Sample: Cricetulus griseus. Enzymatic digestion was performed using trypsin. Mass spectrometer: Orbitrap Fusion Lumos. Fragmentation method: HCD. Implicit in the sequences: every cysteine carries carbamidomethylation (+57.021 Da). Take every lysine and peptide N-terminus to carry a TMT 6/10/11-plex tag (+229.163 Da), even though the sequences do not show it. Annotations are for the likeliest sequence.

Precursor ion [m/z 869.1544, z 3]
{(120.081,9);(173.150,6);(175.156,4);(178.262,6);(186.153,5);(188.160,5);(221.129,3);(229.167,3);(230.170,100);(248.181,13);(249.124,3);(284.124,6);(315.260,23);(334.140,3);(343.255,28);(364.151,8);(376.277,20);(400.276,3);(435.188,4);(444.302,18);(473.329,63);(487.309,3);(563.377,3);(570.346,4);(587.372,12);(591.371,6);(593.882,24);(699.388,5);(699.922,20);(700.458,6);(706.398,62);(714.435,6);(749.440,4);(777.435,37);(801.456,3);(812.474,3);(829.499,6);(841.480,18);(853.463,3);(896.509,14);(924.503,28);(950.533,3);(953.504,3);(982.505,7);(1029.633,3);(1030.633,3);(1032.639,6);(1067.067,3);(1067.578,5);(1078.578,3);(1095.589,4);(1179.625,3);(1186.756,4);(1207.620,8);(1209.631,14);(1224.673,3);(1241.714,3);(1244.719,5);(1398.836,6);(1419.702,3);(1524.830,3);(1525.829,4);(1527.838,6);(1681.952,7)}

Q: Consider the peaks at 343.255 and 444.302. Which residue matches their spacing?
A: Taking the difference yields 101.047, in agreement with threonine (T), residue mass 101.048.

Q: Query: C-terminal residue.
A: K = lysine.

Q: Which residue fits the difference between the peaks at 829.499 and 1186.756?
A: Observed difference: 357.257. Matching residue: lysine (K) with a TMT 6/10/11-plex tag. Residue mass: 357.258.

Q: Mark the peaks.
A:
* 376.277 = y1
* 473.329 = y2
* 587.372 = y3
* 700.458 = y4
* 829.499 = y5
* 1186.756 = y6
* 593.882 = y6^2
* 1398.836 = y8
* 699.922 = y8^2
* 1681.952 = y11
* 841.480 = y11^2
* 950.533 = y13^2
* 343.255 = b1
* 444.302 = b2
* 591.371 = b3
* 706.398 = b4
* 777.435 = b5
* 924.503 = b6
* 1078.578 = b8
* 1207.620 = b9
* 1419.702 = b11
* 953.504 = b13^2
* 1067.067 = b15^2
* 570.346 = y3-17
* 812.474 = y5-17
* 315.260 = a1
* 563.377 = a3
* 749.440 = a5
* 896.509 = a6
* 1179.625 = a9
* 221.129 = int. TF-28
* 249.124 = int. TF
* 284.124 = int. PGE
* 334.140 = int. FDA
* 364.151 = int. TFD
* 435.188 = int. TFDA
* 487.309 = int. KE
* 699.388 = int. EPDK
* 714.435 = int. KELN
* 853.463 = int. PGEPDK
* 120.081 = imm F
* 230.170 = whole tag
* 1067.578 = b15^2+i

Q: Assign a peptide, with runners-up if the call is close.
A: ITFDAFPGEPDKELNPK
Conf.: confident

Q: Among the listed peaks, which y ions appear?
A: y1, y2, y3, y4, y5, y6, y8, y11 and y13.

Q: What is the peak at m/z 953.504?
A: m/z 953.504 is b13^2: the first 13 residues (ITFDAFPGEPDKE), charge 2+.